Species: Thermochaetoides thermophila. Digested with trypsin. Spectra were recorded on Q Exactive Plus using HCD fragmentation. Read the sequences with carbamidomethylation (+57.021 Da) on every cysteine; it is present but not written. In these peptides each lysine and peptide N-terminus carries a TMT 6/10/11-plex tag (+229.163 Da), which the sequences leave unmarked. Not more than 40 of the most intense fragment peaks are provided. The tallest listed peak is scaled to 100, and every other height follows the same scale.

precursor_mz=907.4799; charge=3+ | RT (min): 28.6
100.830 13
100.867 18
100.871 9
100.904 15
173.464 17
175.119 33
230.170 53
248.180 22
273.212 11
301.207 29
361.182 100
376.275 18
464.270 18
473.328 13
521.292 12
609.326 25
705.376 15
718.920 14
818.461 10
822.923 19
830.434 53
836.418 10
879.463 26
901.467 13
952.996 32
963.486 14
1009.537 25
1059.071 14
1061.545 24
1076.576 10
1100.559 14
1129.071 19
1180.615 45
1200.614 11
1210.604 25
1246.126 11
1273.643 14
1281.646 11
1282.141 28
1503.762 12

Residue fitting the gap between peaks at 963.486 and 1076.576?
The step is 113.090; leucine or isoleucine (L/I) has residue mass 113.084 and matches it.

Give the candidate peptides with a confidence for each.
AYGPSLQDRPACVLFLVQDGER
Estimated confidence: good, 90%

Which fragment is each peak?
175.119 → y1+
230.170 → tag ion
273.212 → a1+
301.207 → b1+
361.182 → y3+
464.270 → b2+
521.292 → b3+
609.326 → b9++
705.376 → b5+
818.461 → b6+
822.923 → b13++
830.434 → y14++
879.463 → b14++
901.467 → precursor-H2O+++
952.996 → b15++
963.486 → y8+
1009.537 → b16++
1059.071 → b17++
1061.545 → b8+
1076.576 → y9+
1100.559 → y19++
1129.071 → y20++
1180.615 → b19++
1200.614 → b9-NH3+
1210.604 → y21++
1273.643 → b21++
1503.762 → y13+

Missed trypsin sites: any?
No missed sites.

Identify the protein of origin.
Glutathione synthetase (CTHT_0023990, G0S540, Chaetomium thermophilum), residues 210 to 231.

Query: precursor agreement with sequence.
With a calculated m/z of 907.4724, the error comes to +8.2 ppm.